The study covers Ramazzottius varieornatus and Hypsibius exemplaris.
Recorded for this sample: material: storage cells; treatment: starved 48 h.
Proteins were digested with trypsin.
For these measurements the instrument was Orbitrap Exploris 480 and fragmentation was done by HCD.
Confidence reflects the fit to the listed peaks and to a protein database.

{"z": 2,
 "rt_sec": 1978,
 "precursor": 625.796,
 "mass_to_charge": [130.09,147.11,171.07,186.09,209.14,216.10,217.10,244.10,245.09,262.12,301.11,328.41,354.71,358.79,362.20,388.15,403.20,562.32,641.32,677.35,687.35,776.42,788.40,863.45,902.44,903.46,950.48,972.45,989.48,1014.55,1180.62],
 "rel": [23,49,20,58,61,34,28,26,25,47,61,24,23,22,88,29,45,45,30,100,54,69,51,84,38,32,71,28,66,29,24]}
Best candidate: AGGDSSVDSLSQK [99%]
Modifications: none | Elemental formula: C49H83N15O23 | Monoisotopic mass: 1249.5786 Da | Source protein: Partner of Y14 and mago (RvY_17978-1, A0A1D1W431) | Location: 110-122 | Protein's organism: Ramazzottius varieornatus | Precursor neutral mass: 1249.577 Da
Annotation: 130.09 y1-NH3, 147.11 y1, 186.09 b3, 216.10 internal SQ, 301.11 b4, 362.20 y3, 388.15 b5, 562.32 y5, 677.35 y6, 776.42 y7, 863.45 y8, 950.48 y9